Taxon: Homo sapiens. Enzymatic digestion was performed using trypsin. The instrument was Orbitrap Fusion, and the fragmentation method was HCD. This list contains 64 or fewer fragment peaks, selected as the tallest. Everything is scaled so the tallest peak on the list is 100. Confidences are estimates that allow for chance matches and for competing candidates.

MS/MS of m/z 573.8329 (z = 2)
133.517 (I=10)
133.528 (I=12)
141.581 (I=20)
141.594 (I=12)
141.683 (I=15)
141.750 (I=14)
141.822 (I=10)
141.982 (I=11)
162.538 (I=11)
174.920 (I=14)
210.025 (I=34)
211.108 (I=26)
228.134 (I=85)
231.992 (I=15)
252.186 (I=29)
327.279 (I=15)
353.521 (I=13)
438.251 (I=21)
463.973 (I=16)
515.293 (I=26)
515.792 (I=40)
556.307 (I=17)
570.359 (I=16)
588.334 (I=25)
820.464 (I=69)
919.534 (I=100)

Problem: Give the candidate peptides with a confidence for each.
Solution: VQVSYK(+4.03)GETK(+4.03)
P(correct): 99%

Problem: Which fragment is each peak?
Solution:
252.186,y2
438.251,y4
820.464,y7
919.534,y8
228.134,b2
515.293,y9-18^2
211.108,b2-17

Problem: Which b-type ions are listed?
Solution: b2.

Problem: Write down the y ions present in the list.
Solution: y2, y4, y7 and y8.

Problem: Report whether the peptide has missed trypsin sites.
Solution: No site was missed.